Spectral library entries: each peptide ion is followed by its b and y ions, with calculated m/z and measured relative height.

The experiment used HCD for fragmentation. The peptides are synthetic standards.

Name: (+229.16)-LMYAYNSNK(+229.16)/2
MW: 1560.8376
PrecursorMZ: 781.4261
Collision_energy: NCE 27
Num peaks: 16
343.254 999 b1
376.276 330 y1
474.295 719 b2
490.319 190 y2
577.351 300 y3
637.358 500 b3
691.394 380 y4
708.395 440 b4
854.457 490 y5
871.459 250 b5
925.494 410 y6
985.501 130 b6
1072.533 80 b7
1088.557 360 y7
1186.576 40 b8
1219.598 300 y8

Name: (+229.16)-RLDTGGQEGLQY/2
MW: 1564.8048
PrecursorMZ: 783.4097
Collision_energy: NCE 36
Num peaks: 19
182.081 90 y1
310.140 60 y2
386.271 70 b1
415.240 50 b6++
479.269 200 b7++
499.355 40 b2
543.791 300 b8++
572.301 999 b9++
614.382 330 b3
628.843 210 b10++
692.873 210 b11++
715.430 20 b4
772.451 20 b5
829.473 120 b6
957.531 140 b7
1086.574 200 b8
1143.596 519 b9
1256.680 140 b10
1384.738 30 b11

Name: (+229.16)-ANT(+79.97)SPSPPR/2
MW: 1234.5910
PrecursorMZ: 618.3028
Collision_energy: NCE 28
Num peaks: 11
175.119 80 y1
272.172 40 y2
301.207 90 b1
369.224 280 y3
415.250 70 b2
456.257 40 y4
553.309 340 y5
596.264 120 b3
640.341 999 y6
683.296 40 b4
867.381 110 b6

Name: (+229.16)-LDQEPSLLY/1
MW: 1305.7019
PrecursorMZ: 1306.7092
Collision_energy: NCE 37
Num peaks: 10
295.165 10 y2
343.254 190 b1
458.281 999 b2
586.340 500 b3
592.334 10 y5
715.382 629 b4
812.435 100 b5
899.467 230 b6
1012.551 110 b7
1125.635 30 b8

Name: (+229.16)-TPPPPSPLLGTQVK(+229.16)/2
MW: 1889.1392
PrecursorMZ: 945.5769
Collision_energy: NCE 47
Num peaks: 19
331.218 689 b1
376.276 999 y1
428.271 60 b2
475.344 509 y2
542.850 40 y8++
586.366 160 y9++
603.403 300 y3
683.419 160 y11++
704.450 210 y4
719.429 20 b5
761.472 609 y5
780.472 60 y13++
806.461 30 b6
874.556 280 y6
987.640 50 y7
1084.693 180 y8
1171.725 60 y9
1268.778 40 y10
1365.830 40 y11

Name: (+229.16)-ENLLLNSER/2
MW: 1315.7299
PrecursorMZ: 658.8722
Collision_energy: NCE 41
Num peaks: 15
175.119 789 y1
304.162 80 y2
359.213 310 b1
391.194 110 y3
473.256 649 b2
505.237 110 y4
586.340 999 b3
618.321 140 y5
699.424 769 b4
731.405 120 y6
812.508 220 b5
844.489 100 y7
926.551 100 b6
958.532 220 y8
1013.583 20 b7

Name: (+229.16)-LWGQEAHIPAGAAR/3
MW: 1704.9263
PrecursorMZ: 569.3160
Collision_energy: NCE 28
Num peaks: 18
175.119 20 y1
271.656 30 y6++
343.254 20 b1
396.727 40 y8++
432.246 30 y9++
445.252 20 y5
526.280 869 b7++
529.334 10 b2
542.305 999 y6
582.822 270 b8++
586.355 10 b3
655.389 110 y7
682.347 10 y13++
714.414 40 b4
792.448 40 y8
843.456 70 b5
914.493 190 b6
1051.552 20 b7

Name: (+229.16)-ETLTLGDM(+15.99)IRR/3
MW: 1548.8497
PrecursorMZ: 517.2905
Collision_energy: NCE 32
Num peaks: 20
175.119 539 y1
222.656 80 y3++
296.173 509 y4++
331.220 60 y2
353.687 40 y5++
359.213 120 b1
382.198 30 y6++
438.740 40 y7++
460.260 320 b2
489.263 50 y8++
573.345 579 b3
591.340 30 y4
596.329 100 y10++
674.392 999 b4
688.376 330 b10++
763.388 40 y6
787.476 150 b5
844.498 100 b6
876.472 30 y7
959.525 739 b7

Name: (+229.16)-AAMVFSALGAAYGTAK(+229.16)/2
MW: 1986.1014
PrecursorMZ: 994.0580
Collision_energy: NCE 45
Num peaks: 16
301.207 569 b1
372.244 999 b2
376.276 280 y1
447.313 140 y2
503.285 929 b3
548.361 60 y3
602.353 460 b4
605.382 120 y4
749.422 190 b5
768.445 60 y5
836.454 150 b6
839.482 30 y6
907.491 80 b7
967.541 30 y8
1020.575 30 b8
1077.596 30 b9

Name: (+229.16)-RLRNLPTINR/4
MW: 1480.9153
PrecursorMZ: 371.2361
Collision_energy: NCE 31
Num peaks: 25
175.119 729 y1
193.639 40 b1++
201.627 27 y3++
219.157 108 b3+++
257.171 729 b4+++
289.162 783 y2
294.866 203 b5+++
300.677 81 y5++
327.217 283 b6+++
328.232 122 b3++
357.219 27 y6++
360.900 189 b7+++
385.253 338 b4++
386.271 27 b1
402.246 959 y3
436.608 95 b9+++
441.795 189 b5++
490.322 81 b6++
492.291 27 y8++
503.294 999 y4
540.846 270 b7++
548.833 40 y9++
600.346 607 y5
713.430 95 y6
827.473 40 y7

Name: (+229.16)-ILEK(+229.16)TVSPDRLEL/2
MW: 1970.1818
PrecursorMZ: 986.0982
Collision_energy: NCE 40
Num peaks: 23
343.254 779 b1
456.338 330 b2
530.330 999 y4
571.881 160 b6++
585.381 330 b3
615.397 200 b7++
693.911 140 y10++
721.437 240 b9++
742.409 240 y6
758.433 50 y11++
799.488 100 b10++
814.975 50 y12++
829.441 170 y7
920.551 90 b12++
928.510 110 y8
942.639 160 b4
1029.557 130 y9
1043.687 140 b5
1142.755 90 b6
1386.815 120 y10
1441.867 110 b9
1515.858 110 y11
1628.942 160 y12

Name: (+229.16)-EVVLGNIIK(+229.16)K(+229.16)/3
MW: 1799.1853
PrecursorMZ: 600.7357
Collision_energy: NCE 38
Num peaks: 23
359.213 999 b1
367.270 133 y2++
376.276 666 y1
423.812 266 y3++
458.281 866 b2
480.355 133 y4++
537.376 200 y5++
557.350 799 b3
565.887 599 y6++
622.429 733 y7++
670.434 400 b4
671.963 666 y8++
712.966 466 b9++
721.497 733 y9++
727.455 266 b5
733.534 400 y2
841.498 533 b6
846.618 400 y3
954.582 200 b7
959.702 67 y4
1067.666 133 b8
1130.766 266 y6
1243.850 67 y7